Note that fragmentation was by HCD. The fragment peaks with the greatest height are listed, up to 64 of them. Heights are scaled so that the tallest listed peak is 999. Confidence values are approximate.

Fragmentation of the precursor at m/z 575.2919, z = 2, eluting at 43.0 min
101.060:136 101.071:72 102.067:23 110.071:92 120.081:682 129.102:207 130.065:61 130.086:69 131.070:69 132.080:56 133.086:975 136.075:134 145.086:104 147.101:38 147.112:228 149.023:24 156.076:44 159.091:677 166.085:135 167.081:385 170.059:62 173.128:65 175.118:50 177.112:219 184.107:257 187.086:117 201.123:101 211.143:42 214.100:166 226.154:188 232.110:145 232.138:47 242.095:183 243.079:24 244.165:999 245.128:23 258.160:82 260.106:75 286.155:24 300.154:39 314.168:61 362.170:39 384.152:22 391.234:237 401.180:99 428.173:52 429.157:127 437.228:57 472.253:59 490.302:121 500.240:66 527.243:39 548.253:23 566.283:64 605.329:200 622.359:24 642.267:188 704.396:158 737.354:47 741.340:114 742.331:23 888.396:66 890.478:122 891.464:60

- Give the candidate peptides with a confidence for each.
  QMWVDVFPK, very strong

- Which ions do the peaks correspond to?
  - 101.071: a1
- 120.081: immonium F
- 129.102: y1-H2O
- 130.086: y1-NH3
- 147.112: y1
- 159.091: immonium W
- 226.154: y2-H2O
- 232.110: a2
- 242.095: b2-H2O
- 243.079: b2-NH3
- 244.165: y2
- 245.128: internal-FP
- 258.160: internal-WV-CO
- 260.106: b2
- 286.155: internal-WV
- 314.168: internal-VDV
- 362.170: internal-DVF
- 391.234: y3
- 401.180: internal-WVD
- 428.173: b3-H2O
- 429.157: b3-NH3
- 437.228: y7-NH3²⁺
- 490.302: y4
- 527.243: b4-H2O
- 566.283: p-H2O²⁺
- 605.329: y5
- 642.267: b5-H2O
- 704.396: y6
- 741.340: b6-H2O
- 890.478: y7